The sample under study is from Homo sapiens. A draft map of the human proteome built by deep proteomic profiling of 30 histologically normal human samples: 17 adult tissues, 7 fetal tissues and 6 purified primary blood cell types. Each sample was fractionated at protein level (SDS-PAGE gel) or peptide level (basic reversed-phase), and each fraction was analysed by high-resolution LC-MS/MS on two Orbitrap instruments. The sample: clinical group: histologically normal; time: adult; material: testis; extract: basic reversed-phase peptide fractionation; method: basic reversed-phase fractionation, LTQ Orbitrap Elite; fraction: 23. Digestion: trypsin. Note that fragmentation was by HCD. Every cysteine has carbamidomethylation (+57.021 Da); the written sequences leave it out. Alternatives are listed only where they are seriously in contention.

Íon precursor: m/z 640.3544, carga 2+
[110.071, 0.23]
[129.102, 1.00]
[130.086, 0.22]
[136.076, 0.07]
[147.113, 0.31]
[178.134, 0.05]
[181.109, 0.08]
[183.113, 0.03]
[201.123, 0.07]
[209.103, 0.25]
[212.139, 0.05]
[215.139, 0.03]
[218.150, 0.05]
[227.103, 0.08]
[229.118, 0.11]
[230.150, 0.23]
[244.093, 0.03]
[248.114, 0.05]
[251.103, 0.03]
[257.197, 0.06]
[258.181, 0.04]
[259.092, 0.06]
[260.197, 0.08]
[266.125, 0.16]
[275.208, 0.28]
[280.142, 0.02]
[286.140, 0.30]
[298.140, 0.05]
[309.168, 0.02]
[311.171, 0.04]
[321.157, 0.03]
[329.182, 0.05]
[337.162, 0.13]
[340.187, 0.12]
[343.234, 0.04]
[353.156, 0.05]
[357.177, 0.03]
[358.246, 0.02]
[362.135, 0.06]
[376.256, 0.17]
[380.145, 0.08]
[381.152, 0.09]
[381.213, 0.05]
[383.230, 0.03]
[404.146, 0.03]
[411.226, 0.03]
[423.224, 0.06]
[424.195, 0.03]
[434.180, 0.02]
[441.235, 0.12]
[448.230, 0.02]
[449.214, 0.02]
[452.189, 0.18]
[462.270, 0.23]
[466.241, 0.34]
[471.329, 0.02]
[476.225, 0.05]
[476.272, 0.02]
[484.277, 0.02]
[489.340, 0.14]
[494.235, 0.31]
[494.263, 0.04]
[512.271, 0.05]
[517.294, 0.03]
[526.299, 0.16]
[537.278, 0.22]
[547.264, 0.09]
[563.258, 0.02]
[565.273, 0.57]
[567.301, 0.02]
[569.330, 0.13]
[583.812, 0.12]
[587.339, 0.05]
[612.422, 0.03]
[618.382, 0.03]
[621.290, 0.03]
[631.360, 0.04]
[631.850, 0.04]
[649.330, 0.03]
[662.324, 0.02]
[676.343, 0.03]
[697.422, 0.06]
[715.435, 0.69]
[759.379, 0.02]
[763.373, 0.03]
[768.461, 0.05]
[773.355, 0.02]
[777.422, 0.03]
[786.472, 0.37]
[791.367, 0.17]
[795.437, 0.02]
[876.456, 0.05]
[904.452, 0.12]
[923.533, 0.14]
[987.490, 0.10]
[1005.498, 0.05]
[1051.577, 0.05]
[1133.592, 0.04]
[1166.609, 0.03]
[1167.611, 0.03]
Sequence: LDGAHAPELTKK (prob. 99%)
Molecular formula: C56H94N16O18
Theoretical neutral mass: 1278.6932 Da
Mass error: +0.8 ppm
Source protein: Glutaredoxin-3 (GLRX3, O76003)
Protein positions: 100-111
Protein's organism: Homo sapiens
Residues whose order the peaks leave open: none
Peaks accounted for: y1 +K (147.113), y2 +K (275.208), y3 +T (376.256), y4 +L (489.340), y5 +E (618.382), y6 +P (715.435), y7 +A (786.472), y8 +H (923.533), y8^2+ (462.270), y10^2+ +GA (526.299), y11 +D (1166.609), y11^2+ (583.812), b2 +LD (229.118), b3 +G (286.140), b4 +A (357.177), b5 +H (494.235), b6 +A (565.273), b7 +P (662.324), b8 +E (791.367), b9 +L (904.452), b10 +T (1005.498), b11 +K (1133.592), b11^2+ (567.301), y1-18 (129.102), y1-17 (130.086), y2-18 (257.197), y2-17 (258.181), y3-18 (358.246), y4-18 (471.329), y6-18 (697.422), y7-18 (768.461), y10-18^2+ (517.294), b5-18 (476.225), b6-18 (547.264), b8-18 (773.355), b10-18 (987.490), a2 (201.123), a4 (329.182), a5 (466.241), a6 (537.278), a8 (763.373), a9 (876.456), int AH-28 (181.109), int AH (209.103), int TK-18 (212.139), int LT (215.139), int PE (227.103), int TK (230.150), int DGA (244.093), int GAH (266.125), int AHA (280.142), int APE (298.140), int GAHA (337.162), int PEL (340.187), int LTK (343.234), int DGAH (381.152), int APEL (411.226), int PELT (441.235), int PELTK (569.330), imm(H) (110.071), y11 isotope (1167.611)